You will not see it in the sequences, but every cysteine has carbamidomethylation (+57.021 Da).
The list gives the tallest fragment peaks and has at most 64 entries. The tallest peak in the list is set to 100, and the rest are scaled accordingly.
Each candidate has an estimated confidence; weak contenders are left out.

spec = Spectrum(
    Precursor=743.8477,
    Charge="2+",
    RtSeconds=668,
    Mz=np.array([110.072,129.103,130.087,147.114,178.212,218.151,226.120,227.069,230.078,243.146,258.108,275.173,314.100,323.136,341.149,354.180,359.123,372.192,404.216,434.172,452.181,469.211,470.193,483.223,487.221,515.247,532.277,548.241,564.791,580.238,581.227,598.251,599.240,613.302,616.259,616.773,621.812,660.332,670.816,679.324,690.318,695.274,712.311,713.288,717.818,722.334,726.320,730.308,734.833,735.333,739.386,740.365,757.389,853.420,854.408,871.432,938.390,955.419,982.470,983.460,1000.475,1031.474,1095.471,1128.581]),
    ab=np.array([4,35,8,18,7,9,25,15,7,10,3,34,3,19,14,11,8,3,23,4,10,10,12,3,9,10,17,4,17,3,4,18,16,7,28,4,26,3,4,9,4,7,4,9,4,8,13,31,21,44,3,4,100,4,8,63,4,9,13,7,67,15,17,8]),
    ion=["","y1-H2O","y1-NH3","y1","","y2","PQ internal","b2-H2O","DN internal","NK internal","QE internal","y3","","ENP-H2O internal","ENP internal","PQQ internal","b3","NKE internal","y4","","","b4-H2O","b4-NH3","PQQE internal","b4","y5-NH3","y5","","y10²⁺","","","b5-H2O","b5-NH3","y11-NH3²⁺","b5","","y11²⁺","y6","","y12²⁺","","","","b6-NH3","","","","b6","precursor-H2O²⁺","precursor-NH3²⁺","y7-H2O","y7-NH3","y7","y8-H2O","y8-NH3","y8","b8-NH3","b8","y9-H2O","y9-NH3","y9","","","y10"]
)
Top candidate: (ac)-SDNKENPQQEGAK
Confidence in the match: 90%
Modifications: acetylation on the N-terminus; Calculated monoisotopic mass: 1485.6696 Da; Share of listed intensity explained: 87%; Bond coverage: 12 of 12; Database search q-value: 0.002

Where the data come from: Sample details: run type: standard; material: synthetic tryptic peptide pool. Measured on Orbitrap Fusion ETD (HCD). The peptides are synthetic standards.